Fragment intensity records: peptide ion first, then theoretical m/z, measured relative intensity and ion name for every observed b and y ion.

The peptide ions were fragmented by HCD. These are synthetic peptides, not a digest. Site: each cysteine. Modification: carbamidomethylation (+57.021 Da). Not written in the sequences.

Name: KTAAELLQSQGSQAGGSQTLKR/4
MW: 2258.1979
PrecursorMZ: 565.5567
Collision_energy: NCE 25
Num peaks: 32
175.119 2 y(1)
301.187 1 b(3)
307.679 3 b(6)^2
364.221 13 b(7)^2
372.224 2 b(4)
395.233 1 y(7)^2
423.743 9 y(8)^2
428.250 9 b(8)^2
439.901 3 y(13)^3
459.262 11 y(9)^2
468.911 9 y(14)^3
471.766 7 b(9)^2
501.267 13 b(5)
511.597 8 y(15)^3
523.291 8 y(10)^2
535.796 2 b(10)^2
549.292 4 y(16)^3
564.306 3 b(11)^2
566.807 12 y(11)^2
586.987 1 y(17)^3
595.318 89 y(12)^2
614.351 64 b(6)
659.347 28 y(13)^2
702.863 100 y(14)^2
707.370 1 b(14)^2
727.435 33 b(7)
766.892 36 y(15)^2
823.434 4 y(16)^2
846.479 4 y(8)
855.493 13 b(8)
917.516 3 y(9)
942.525 2 b(9)

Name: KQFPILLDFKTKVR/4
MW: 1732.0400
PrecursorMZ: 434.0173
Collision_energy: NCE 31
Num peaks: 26
175.119 9 y(1)
211.147 3 y(5)^3
251.145 3 b(4)^2
257.161 3 b(2)
274.187 4 y(2)
316.216 9 y(5)^2
336.206 3 y(8)^3
373.901 3 y(9)^3
389.750 55 y(6)^2
402.282 8 y(3)
404.229 55 b(3)
443.947 2 y(11)^3
447.264 66 y(7)^2
487.294 1 b(12)^3
501.282 51 b(4)
503.330 48 y(4)
503.806 100 y(8)^2
560.348 98 y(9)^2
614.366 43 b(5)
616.890 6 y(10)^2
631.425 21 y(5)
665.416 2 y(11)^2
727.450 8 b(6)
778.493 15 y(6)
893.520 23 y(7)
1006.604 2 y(8)

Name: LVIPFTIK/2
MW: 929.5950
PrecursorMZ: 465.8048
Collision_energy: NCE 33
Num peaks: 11
147.113 7 y(1)
213.160 61 b(2)
260.197 6 y(2)
303.186 11 y(5)^2
326.244 2 b(3)
359.729 2 y(6)^2
361.245 19 y(3)
508.313 9 y(4)
605.366 100 y(5)
718.450 58 y(6)
817.518 9 y(7)

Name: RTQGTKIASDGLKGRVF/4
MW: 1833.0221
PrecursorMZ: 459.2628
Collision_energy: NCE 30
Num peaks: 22
166.086 15 y(1)
258.156 5 b(2)
303.690 25 y(5)^2
360.232 5 y(6)^2
386.215 15 b(3)
388.742 100 y(7)^2
393.235 25 b(7)^2
428.754 10 b(8)^2
430.922 10 y(12)^3
443.236 20 b(4)
446.256 10 y(8)^2
472.270 10 b(9)^2
478.277 80 y(4)
489.772 25 y(9)^2
525.291 95 y(10)^2
529.783 45 b(10)^2
544.284 50 b(5)
558.294 15 b(11)^2
581.833 70 y(11)^2
606.372 50 y(5)
645.880 15 y(12)^2
672.379 25 b(6)

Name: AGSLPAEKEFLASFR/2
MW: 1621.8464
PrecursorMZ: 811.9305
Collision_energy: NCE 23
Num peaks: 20
175.119 4 y(1)
216.098 12 b(3)
329.182 6 b(4)
409.219 3 y(3)
426.235 4 b(5)
480.257 6 y(4)
497.272 1 b(6)
593.341 2 y(5)
626.314 4 b(7)
647.843 100 y(11)^2
704.385 10 y(12)^2
740.409 6 y(6)
747.901 9 y(13)^2
776.412 5 y(14)^2
869.452 11 y(7)
883.452 2 b(9)
997.547 14 y(8)
1126.589 6 y(9)
1197.626 5 y(10)
1294.679 36 y(11)

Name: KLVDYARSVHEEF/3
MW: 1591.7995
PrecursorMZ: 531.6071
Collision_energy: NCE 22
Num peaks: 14
166.086 40 y(1)
242.186 9 b(2)
295.129 11 y(2)
424.171 9 y(3)
456.282 26 b(4)
516.795 9 b(9)^2
561.230 9 y(4)
569.270 51 y(9)^2
585.325 57 b(10)^2
626.783 14 y(10)^2
649.846 51 b(11)^2
676.318 77 y(11)^2
714.367 40 b(12)^2
732.859 100 y(12)^2

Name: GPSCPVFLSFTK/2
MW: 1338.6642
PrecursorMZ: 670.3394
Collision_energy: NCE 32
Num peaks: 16
147.113 6 y(1)
155.081 23 b(2)
242.114 19 b(3)
248.160 9 y(2)
395.229 8 y(3)
402.144 11 b(4)
469.771 5 y(8)^2
482.261 21 y(4)
549.786 7 y(9)^2
595.345 14 y(5)
641.829 4 y(11)^2
742.413 24 y(6)
841.482 9 y(7)
938.535 100 y(8)
1098.565 12 y(9)
1185.597 22 y(10)